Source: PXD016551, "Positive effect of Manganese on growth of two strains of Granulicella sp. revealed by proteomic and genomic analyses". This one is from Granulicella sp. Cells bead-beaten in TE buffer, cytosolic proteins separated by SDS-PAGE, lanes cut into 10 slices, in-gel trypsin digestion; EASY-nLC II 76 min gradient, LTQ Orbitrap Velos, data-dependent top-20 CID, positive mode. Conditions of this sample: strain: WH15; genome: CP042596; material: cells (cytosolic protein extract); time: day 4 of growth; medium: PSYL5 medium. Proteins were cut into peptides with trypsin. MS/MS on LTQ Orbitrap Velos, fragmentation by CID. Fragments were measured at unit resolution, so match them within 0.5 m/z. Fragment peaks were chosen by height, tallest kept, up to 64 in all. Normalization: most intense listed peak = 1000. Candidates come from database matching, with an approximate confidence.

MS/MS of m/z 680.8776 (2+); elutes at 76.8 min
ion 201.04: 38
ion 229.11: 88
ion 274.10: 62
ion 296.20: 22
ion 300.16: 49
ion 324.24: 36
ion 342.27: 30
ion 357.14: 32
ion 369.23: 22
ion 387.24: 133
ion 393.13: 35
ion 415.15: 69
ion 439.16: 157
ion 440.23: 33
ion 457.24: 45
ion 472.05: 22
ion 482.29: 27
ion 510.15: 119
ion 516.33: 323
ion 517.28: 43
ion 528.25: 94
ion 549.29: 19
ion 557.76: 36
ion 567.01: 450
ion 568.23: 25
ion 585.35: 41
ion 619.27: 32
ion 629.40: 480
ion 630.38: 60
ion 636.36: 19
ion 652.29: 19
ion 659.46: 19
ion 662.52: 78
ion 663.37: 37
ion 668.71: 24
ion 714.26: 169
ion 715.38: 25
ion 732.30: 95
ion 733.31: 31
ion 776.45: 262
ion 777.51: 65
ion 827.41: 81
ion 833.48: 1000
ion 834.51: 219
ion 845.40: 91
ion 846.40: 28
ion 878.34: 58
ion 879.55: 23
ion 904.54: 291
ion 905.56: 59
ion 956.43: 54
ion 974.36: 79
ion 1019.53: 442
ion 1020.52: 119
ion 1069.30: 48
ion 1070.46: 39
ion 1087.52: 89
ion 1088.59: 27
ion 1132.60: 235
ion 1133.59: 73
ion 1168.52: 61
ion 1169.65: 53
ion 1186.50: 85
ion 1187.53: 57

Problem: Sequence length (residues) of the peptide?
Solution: Length: 12 residues.

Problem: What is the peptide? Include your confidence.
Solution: EVIDAGFLELVR
Assignment confidence: 99%

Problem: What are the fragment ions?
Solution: 274.10: y2 | 387.24: y3 | 516.33: y4 | 629.40: y5 | 776.45: y6 | 833.48: y7 | 904.54: y8 | 1019.53: y9 | 1132.60: y10 | 567.01: y10++ | 229.11: b2 | 342.27: b3 | 457.24: b4 | 528.25: b5 | 585.35: b6 | 732.30: b7 | 845.40: b8 | 974.36: b9 | 1087.52: b10 | 1186.50: b11 | 369.23: y3-H2O | 324.24: b3-H2O | 439.16: b4-H2O | 510.15: b5-H2O | 714.26: b7-H2O | 827.41: b8-H2O | 956.43: b9-H2O | 1168.52: b11-H2O | 201.04: a2 | 440.23: b4-H2O M+1 | 517.28: y4 M+1 | 630.38: y5 M+1 | 715.38: b7-H2O M+1 | 733.31: b7 M+1 | 777.51: y6 M+1 | 834.51: y7 M+1 | 846.40: b8 M+1 | 905.56: y8 M+1 | 1020.52: y9 M+1 | 1088.59: b10 M+1 | 1133.59: y10 M+1 | 1169.65: b11-H2O M+1 | 1187.53: b11 M+1